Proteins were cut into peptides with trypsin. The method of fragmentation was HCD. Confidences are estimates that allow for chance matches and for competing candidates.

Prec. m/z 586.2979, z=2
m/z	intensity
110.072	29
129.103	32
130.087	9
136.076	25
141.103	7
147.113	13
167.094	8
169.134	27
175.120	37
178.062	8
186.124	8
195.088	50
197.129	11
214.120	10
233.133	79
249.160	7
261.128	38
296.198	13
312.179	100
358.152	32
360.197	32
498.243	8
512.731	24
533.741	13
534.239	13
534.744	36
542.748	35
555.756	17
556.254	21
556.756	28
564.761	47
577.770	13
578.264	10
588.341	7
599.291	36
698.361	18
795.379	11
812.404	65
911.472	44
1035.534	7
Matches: {"M[+15.9949]LVNVTADHR": 0.99}
Mods: oxidation on M1 | Bonds covered: 7 of 9 | Neutral mass: 1170.581 Da | Stretches of unproven order: M1-L2, A7-D8
Peak annotations: 110.072 = immonium H; 175.120 = y1; 186.124 = VN-CO internal; 197.129 = b2-CH4SO; 214.120 = VN internal; 233.133 = a2; 261.128 = b2; 296.198 = b3-CH4SO; 312.179 = y2; 360.197 = b3; 498.243 = y4; 599.291 = y5; 698.361 = y6; 795.379 = y7-NH3; 812.404 = y7; 911.472 = y8